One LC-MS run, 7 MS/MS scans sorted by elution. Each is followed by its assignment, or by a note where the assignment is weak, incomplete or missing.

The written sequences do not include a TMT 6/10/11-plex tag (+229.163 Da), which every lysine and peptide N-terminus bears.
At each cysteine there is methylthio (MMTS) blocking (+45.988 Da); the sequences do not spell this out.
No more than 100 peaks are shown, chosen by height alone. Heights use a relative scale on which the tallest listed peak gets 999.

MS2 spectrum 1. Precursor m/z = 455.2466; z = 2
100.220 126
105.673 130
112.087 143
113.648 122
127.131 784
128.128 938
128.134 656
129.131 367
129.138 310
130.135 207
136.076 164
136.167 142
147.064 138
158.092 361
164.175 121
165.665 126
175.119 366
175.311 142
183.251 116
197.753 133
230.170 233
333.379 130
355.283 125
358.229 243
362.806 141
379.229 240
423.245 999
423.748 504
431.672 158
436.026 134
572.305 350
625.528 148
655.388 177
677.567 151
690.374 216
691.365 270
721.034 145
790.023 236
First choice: no confident match

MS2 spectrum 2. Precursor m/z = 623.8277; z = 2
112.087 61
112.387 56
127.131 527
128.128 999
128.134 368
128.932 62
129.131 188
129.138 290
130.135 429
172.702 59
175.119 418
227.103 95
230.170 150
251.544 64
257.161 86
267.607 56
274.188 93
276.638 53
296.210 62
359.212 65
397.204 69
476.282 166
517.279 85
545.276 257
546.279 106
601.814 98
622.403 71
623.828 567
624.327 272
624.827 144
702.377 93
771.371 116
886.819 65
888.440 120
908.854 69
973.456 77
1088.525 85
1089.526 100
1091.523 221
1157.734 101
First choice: EGEPETTVR
Reliability: high
Chemical formula: C49[13C]4H88N13[15N]O20; Monoisotopic mass: 1245.6404 Da; Bonds covered: 5 of 8; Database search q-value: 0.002; Protein's organism: Oryctolagus cuniculus; Order not fixed by the main ion series: G2-E3, P4-E5
Fragment assignments:
112.087,Imm-R-NH3
127.131,tag reporter
128.128,tag reporter
128.134,tag reporter
129.131,tag reporter
129.138,tag reporter
130.135,tag reporter
175.119,y1
227.103,internal EP
230.170,whole tag
257.161,y2-NH3
274.188,y2
359.212,b1
476.282,y4
517.279,a3
545.276,b3
546.279,b3 13C
623.828,precursor 2+
624.327,precursor 2+ 13C
624.827,precursor 2+ 13C2
702.377,y6
771.371,b5
888.440,y8

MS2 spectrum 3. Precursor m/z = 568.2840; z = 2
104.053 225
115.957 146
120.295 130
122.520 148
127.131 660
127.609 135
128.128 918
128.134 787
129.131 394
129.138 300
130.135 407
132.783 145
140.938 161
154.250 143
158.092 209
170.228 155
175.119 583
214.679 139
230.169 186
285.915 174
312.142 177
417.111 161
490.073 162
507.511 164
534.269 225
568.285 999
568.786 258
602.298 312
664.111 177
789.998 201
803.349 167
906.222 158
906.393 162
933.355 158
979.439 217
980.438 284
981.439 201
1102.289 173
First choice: no peptide assigned

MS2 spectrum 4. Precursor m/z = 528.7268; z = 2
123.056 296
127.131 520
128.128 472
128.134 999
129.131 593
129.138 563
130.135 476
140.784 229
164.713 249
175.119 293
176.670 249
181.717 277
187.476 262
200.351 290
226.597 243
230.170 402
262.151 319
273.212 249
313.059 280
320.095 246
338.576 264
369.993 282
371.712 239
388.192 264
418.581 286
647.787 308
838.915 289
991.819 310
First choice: unidentified

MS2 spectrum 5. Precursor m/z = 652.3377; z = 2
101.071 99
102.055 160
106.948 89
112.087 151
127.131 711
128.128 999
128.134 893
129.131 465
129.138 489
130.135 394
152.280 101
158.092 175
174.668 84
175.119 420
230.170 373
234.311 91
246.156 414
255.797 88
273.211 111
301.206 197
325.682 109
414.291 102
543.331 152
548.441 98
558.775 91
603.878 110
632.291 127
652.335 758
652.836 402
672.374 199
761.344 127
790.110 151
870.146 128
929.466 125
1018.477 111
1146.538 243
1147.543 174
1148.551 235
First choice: no peptide assigned

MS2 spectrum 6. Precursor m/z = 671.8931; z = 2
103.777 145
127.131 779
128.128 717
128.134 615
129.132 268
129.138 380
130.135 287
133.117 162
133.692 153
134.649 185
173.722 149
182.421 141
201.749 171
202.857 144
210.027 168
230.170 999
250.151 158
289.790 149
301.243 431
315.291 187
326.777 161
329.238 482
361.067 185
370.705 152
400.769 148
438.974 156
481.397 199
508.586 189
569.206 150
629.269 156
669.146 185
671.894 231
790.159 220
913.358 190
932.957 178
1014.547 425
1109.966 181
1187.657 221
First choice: no peptide assigned

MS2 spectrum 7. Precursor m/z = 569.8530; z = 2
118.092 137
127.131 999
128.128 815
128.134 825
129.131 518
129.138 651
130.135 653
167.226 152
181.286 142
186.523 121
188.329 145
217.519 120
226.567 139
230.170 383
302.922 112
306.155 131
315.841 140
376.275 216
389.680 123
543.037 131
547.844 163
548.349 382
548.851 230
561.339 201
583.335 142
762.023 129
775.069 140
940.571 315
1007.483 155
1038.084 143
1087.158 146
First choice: unassigned

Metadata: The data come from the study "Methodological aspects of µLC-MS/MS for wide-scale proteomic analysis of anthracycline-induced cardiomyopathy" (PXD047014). Sample source (organism): Oryctolagus cuniculus. Recorded for this sample: strain: New Zealand White; material: left ventricular myocardium; tmt channels: daunorubicin-treated and saline control, 3 animals each. Protease: trypsin. Measured on Q Exactive (HCD).